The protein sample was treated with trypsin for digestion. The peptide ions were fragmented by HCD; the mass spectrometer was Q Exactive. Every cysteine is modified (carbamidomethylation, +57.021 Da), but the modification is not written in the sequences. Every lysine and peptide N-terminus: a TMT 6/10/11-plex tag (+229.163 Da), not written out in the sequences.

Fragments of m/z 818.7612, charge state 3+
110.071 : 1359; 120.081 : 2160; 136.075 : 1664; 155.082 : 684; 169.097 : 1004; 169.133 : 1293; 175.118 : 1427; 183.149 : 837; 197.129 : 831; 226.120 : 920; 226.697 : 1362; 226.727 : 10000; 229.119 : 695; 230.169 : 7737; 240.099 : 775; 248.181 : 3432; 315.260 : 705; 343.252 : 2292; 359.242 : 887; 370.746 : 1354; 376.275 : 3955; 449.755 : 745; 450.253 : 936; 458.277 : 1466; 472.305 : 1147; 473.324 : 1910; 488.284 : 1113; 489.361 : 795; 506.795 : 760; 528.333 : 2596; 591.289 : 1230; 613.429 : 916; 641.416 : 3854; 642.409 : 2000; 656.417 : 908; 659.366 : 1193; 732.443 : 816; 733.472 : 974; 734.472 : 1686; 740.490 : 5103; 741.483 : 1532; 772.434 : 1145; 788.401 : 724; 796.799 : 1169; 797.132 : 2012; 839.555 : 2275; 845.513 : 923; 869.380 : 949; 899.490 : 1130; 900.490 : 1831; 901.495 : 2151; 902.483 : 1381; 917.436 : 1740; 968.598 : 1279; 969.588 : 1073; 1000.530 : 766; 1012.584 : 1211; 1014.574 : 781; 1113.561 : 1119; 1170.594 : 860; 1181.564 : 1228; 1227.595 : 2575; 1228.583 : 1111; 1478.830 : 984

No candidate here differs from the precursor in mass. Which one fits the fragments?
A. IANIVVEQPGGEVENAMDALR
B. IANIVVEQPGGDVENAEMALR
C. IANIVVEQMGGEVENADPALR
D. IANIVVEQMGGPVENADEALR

The answer is D.

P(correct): 99%
Explained peaks: 175.118 is y1, 230.169 is tag ion, 315.260 is a1, 343.252 is b1, 359.242 is y3, 488.284 is y4, 528.333 is b3, 613.429 is a4, 641.416 is b4, 642.409 is b4 iso1, 740.490 is b5, 741.483 is b5 iso1, 788.401 is y7, 839.555 is b6, 917.436 is y8, 968.598 is b7, 969.588 is b7 iso1, 1113.561 is y10, 1170.594 is y11, 1227.595 is y12, 1228.583 is y12 iso1